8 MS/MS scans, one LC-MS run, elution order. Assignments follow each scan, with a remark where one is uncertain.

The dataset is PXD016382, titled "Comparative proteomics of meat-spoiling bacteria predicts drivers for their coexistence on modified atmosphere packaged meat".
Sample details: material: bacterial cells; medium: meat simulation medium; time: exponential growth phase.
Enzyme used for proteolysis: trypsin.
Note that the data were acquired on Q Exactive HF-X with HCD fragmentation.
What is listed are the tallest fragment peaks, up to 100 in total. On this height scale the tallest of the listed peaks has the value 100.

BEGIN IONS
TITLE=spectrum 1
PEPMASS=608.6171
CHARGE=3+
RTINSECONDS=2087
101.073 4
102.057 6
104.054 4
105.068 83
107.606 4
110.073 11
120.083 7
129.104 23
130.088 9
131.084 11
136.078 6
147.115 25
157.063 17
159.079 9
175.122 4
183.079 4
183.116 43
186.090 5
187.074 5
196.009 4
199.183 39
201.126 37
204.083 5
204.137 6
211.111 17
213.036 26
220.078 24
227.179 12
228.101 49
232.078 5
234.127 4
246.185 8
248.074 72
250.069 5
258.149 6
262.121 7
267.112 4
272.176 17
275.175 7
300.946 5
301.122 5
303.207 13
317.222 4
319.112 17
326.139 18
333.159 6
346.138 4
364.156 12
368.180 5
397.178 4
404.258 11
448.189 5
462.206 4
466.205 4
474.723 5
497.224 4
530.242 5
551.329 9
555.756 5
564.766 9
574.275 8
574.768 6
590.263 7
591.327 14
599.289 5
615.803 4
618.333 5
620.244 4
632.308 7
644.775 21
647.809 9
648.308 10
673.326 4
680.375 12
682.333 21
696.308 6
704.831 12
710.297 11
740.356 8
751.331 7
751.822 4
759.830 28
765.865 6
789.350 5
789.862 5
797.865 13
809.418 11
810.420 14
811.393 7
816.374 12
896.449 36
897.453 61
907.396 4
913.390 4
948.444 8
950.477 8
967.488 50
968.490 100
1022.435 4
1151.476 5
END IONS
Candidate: EVDANFAQHEPYM[Oxidation]QK with an M+1 precursor, 0.98
PTMs: oxidation on M13
Calculated monoisotopic mass: 1821.7992 Da
Intensity explained: 23%
Source protein: Putative D-methionine-binding lipoprotein MetQ (BTBSAS_10049, A0A1D2LW49)
Taxon: Brochothrix thermosphacta
Stretches of unproven order: E1-V2, A7-Q8, H9-E10, P11-M13
Labelled peaks:
101.073: imm(Q)
102.057: a1
104.054: imm(M)
110.073: imm(H)
120.083: imm(F)
129.104: y1-H2O
130.088: y1-NH3
136.078: imm(Y)
147.115: y1
201.126: a2
211.111: b2-H2O
258.149: y2-NH3
275.175: y2
326.139: b3-H2O
333.159: y5-NH3++
397.178: b4-H2O
466.205: y7-NH3++
474.723: y7++
530.242: y8-NH3++
574.275: y9++
618.333: y5-CH4SO
647.809: y10++
648.308: y10++ M+1
682.333: y5
704.831: y11++
740.356: y12++
765.865: y13-CH4SO++
789.350: y13-NH3++
797.865: y13++
948.444: y7

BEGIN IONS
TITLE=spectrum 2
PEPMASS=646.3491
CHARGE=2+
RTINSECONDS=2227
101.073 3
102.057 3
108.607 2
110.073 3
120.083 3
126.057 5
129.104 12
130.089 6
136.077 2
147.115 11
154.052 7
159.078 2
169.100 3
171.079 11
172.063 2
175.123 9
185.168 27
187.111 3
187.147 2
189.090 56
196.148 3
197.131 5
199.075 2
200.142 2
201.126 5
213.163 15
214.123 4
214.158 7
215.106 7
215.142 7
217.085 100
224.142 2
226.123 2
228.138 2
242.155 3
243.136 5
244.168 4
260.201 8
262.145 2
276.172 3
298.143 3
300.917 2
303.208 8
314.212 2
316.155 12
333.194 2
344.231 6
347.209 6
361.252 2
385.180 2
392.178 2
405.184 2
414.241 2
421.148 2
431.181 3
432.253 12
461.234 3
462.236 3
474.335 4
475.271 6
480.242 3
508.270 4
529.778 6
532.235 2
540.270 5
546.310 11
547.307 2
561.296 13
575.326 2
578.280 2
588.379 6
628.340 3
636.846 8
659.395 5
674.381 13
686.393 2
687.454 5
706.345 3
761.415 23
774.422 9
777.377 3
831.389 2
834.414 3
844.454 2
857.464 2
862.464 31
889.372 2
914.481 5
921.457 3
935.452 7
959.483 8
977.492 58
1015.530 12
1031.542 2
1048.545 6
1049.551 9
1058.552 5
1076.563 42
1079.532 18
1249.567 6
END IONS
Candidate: IVTGM[Oxidation]DLAQATR, 0.90
PTMs: oxidation on M5
Calculated monoisotopic mass: 1290.6602 Da
Intensity explained: 18%
Source protein: Divalent metal cation transporter MntH (mntH, A0A1D2KA37)
Taxon: Brochothrix thermosphacta
Stretches of unproven order: I1-V2
Labelled peaks:
101.073: imm(Q)
175.123: y1
185.168: a2
213.163: b2
276.172: y2
314.212: b3
347.209: y3
461.234: y8++
475.271: y4
508.270: y10-CH4SO++
540.270: y10++
546.310: y5
659.395: y6
774.422: y7
857.464: y8-CH4SO
914.481: y9-CH4SO
921.457: y8
1015.530: y10-CH4SO
1079.532: y10

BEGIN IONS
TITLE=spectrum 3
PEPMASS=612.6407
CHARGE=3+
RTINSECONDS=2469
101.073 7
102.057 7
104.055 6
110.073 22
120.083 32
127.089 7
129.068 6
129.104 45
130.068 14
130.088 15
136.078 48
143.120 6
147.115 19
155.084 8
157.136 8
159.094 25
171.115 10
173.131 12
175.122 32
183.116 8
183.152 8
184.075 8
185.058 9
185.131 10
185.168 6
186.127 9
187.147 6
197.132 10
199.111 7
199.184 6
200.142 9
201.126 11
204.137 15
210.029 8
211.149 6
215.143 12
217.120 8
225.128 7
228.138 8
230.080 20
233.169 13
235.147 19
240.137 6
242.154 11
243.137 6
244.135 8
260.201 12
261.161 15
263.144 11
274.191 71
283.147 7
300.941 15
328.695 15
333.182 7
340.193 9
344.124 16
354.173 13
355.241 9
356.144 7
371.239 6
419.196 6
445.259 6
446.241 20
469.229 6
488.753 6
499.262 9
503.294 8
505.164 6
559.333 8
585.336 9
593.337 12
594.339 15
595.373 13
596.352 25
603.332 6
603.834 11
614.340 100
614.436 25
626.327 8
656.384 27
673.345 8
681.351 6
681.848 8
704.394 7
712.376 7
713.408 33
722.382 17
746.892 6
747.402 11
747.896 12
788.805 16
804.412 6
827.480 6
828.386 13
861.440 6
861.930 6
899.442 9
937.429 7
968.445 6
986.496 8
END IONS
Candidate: N[Deamidated]NNIQHQSWGPLGQNK, 0.45 or NN[Deamidated]NIQHQSWGPLGQNK, 0.45 or NNN[Deamidated]IQHQSWGPLGQNK, 0.05
The site of the modification is ambiguous.
Source protein: Aldo/keto reductase (ytbE, A0A1D2LK16)
Taxon: Brochothrix thermosphacta
Labelled peaks, taking the likeliest candidate:
101.073: imm(Q)
110.073: imm(H)
129.104: y1-H2O
130.088: y1-NH3
147.115: y1
159.094: imm(W)
230.080: b2
244.135: y2-NH3
261.161: y2
328.695: y6++
344.124: b3
446.241: y4
559.333: y5
626.327: y11++
656.384: y6
681.351: y12-H2O++
681.848: y12-NH3++
713.408: y7
746.892: y13++
937.429: b8

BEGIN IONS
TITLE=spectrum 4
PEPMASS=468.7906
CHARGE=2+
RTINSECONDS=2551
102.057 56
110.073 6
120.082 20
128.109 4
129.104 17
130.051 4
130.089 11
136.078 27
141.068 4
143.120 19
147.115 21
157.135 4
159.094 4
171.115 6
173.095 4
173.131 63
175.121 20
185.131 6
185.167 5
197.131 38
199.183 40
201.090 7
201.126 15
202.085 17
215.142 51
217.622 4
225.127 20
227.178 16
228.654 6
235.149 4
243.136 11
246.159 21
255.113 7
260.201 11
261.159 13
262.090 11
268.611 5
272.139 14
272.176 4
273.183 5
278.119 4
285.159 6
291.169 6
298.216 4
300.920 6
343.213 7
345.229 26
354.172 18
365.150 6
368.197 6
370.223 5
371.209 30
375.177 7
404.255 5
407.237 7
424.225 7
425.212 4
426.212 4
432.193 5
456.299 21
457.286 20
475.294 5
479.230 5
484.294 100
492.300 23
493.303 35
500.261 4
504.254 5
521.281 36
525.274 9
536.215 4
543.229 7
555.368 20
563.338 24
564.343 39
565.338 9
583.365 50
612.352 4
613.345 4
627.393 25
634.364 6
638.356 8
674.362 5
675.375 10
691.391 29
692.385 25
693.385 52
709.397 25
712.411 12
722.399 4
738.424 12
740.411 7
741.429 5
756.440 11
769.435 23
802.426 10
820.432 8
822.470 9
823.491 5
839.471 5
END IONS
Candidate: LLAYAKEK with an M+1 precursor, 0.80 or other, 0.20
Labelled peaks:
102.057: imm(E)
129.104: y1-H2O
130.089: y1-NH3
136.078: imm(Y)
147.115: y1
199.183: a2
227.178: b2
298.216: b3
404.255: y3
457.286: y4-H2O
475.294: y4
638.356: y5
691.391: y6-H2O
709.397: y6

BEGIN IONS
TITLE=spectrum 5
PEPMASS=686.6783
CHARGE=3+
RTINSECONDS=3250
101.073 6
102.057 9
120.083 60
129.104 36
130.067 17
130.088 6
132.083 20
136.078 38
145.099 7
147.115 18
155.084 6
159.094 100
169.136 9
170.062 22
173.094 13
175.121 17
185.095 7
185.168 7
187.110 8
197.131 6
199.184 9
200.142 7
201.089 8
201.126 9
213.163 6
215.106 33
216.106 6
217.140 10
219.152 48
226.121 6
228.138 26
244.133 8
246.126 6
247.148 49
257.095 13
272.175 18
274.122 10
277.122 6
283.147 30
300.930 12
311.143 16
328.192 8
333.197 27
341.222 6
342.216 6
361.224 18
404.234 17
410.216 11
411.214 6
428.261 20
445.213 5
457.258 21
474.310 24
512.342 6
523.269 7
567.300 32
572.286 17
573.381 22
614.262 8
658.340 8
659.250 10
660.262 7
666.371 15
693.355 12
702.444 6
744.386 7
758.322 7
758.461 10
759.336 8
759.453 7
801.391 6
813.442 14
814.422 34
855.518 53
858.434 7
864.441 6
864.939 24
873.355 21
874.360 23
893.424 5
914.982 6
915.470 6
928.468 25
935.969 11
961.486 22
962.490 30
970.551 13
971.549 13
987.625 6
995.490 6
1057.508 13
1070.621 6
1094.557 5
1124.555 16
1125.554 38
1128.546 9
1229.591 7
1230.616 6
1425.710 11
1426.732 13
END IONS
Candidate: WSNDKPVTAEDFVYAWK with an M+2 precursor, 0.98
PTMs: none
Calculated monoisotopic mass: 2054.9738 Da
Intensity explained: 31%
Source protein: Peptide ABC transporter substrate-binding protein (BTBSAS_40076, A0A1D2L3X5)
Taxon: Brochothrix thermosphacta
Stretches of unproven order: W1-S2, N3-K5, P6-V7
Labelled peaks:
102.057: imm(E)
120.083: imm(F)
129.104: y1-H2O
130.088: y1-NH3
136.078: imm(Y)
147.115: y1
159.094: imm(W)
246.126: a2
274.122: b2
333.197: y2
404.234: y3
410.216: internal FVY
445.213: internal SNDK
567.300: y4
614.262: b5-NH3
666.371: y5
813.442: y6
928.468: b8
1057.508: y8
1128.546: b10
1229.591: y10
1425.710: y12

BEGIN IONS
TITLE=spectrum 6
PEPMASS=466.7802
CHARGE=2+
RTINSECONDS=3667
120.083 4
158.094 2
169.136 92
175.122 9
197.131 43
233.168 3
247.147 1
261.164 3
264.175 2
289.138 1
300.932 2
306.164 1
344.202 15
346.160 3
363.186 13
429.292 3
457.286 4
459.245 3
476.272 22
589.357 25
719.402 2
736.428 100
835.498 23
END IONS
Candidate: PVFLLGMR, 0.99
PTMs: none
Calculated monoisotopic mass: 931.5313 Da
Intensity explained: 99%
Stretches of unproven order: none
Labelled peaks:
120.083: imm(F)
158.094: y1-NH3
169.136: a2
175.122: y1
197.131: b2
233.168: internal FL-CO
247.147: internal VF
261.164: internal FL
289.138: y2-NH3
306.164: y2
344.202: b3
346.160: y3-NH3
363.186: y3
429.292: a4
457.286: b4
459.245: y4-NH3
476.272: y4
589.357: y5
719.402: y6-NH3
736.428: y6
835.498: y7

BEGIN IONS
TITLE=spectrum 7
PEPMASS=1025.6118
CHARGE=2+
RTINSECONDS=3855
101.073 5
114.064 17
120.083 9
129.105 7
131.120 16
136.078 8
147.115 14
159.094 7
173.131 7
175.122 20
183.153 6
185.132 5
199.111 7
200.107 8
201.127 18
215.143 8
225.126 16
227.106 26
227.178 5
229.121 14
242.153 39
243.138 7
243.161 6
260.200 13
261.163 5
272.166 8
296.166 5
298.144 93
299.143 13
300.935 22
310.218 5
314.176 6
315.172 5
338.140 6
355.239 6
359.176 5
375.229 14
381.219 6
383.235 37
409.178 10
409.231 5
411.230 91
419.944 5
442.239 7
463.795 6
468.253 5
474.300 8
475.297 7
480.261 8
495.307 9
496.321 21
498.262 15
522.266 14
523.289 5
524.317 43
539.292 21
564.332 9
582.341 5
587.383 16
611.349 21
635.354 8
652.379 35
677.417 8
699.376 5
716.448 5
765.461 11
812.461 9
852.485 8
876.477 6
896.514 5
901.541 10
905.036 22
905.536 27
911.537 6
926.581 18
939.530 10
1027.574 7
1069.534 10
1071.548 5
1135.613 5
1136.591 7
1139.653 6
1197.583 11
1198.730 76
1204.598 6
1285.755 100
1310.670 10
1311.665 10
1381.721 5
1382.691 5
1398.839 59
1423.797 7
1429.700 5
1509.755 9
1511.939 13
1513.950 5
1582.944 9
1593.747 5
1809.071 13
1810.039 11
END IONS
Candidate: IQPEAIISPTVTNVLVDLK, 0.99
PTMs: none
Calculated monoisotopic mass: 2049.1722 Da
Intensity explained: 58%
Source protein: DEAD-box ATP-dependent RNA helicase CshB (cshB, A0A1D2K914)
Taxon: Brochothrix thermosphacta
Stretches of unproven order: I1-Q2, P3-E4, P9-V11, T12-V14
Labelled peaks:
101.073: imm(Q)
129.105: y1-H2O
147.115: y1
225.126: b2-NH3
242.153: b2
260.200: y2
296.166: internal EAI-H2O
298.144: internal PEA
314.176: internal EAI
315.172: internal VTN
375.229: y3
411.230: internal PEAI
468.253: b4
474.300: y4
522.266: b5-NH3
524.317: internal PEAII
539.292: b5
587.383: y5
611.349: internal PEAIIS
635.354: b6-NH3
652.379: b6
765.461: b7
852.485: b8
896.514: y17-NH3++
901.541: y8
905.036: y17++
905.536: y17++ M+1
1198.730: y11
1285.755: y12
1398.839: y13
1511.939: y14
1582.944: y15
1809.071: y17

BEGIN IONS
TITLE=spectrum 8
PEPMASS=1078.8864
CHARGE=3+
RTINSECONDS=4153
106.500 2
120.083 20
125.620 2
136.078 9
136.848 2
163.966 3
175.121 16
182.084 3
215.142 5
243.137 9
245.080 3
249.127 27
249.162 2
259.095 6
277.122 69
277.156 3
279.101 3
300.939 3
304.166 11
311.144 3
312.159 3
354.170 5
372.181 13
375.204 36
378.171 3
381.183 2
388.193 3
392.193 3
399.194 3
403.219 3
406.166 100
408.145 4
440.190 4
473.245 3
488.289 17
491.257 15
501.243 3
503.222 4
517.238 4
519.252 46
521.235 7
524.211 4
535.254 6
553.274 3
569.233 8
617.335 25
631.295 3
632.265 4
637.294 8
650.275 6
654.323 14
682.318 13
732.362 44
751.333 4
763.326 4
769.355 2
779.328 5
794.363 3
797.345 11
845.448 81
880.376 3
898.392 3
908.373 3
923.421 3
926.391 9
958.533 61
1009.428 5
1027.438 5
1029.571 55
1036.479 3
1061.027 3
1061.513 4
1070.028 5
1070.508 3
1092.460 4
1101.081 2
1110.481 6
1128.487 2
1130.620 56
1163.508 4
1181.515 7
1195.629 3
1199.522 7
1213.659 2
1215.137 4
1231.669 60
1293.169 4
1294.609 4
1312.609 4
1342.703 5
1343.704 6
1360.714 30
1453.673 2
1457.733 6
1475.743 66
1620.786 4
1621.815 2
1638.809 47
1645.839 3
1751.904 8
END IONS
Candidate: ESISMTGVEVDDLLVSLSYAGANLQHTPMR with an M+1 precursor, 0.60 or other, 0.40
Labelled peaks:
136.078: imm(Y)
175.121: y1
312.159: b3-H2O
399.194: b4-H2O
403.219: y3
1101.081: y20++
1195.629: y11
1215.137: y22++
1293.169: y24++
1343.704: y25++
1645.839: y15